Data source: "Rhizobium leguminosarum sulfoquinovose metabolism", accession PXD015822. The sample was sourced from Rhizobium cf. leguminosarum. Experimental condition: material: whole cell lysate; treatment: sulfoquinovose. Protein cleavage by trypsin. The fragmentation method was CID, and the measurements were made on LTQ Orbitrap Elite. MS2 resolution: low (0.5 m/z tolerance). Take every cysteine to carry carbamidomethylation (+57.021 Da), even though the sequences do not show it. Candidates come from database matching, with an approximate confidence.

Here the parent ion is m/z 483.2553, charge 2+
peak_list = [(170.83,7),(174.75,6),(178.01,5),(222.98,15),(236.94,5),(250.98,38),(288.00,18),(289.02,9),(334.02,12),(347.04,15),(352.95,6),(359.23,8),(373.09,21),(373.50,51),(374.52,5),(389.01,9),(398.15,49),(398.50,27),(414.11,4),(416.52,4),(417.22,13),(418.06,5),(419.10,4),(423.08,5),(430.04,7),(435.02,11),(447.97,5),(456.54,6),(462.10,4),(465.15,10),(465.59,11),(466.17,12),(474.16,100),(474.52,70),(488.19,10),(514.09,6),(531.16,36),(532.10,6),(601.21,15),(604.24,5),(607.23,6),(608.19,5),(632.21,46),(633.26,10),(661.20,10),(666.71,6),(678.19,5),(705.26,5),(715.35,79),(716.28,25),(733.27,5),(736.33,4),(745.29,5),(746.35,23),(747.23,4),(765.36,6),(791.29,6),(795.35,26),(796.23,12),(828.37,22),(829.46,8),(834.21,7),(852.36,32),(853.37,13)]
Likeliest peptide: LGYTNELR [secure]
Theoretical neutral mass: 964.4978 Da
Error: -1.8 ppm
Explained intensity: 40%
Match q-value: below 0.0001
Measured neutral mass: 964.496 Da
Fragment ions:
| m/z | ion |
|---|---|
| 288.00 | y2 |
| 334.02 | b3 |
| 398.15 | y6++ |
| 417.22 | y3 |
| 435.02 | b4 |
| 474.16 | parent-H2O++ |
| 514.09 | y4-NH3 |
| 531.16 | y4 |
| 632.21 | y5 |
| 633.26 | y5 iso1 |
| 661.20 | b6-NH3 |
| 678.19 | b6 |
| 791.29 | b7 |
| 795.35 | y6 |
| 796.23 | y6 iso1 |
| 834.21 | y7-H2O |
| 852.36 | y7 |
| 853.37 | y7 iso1 |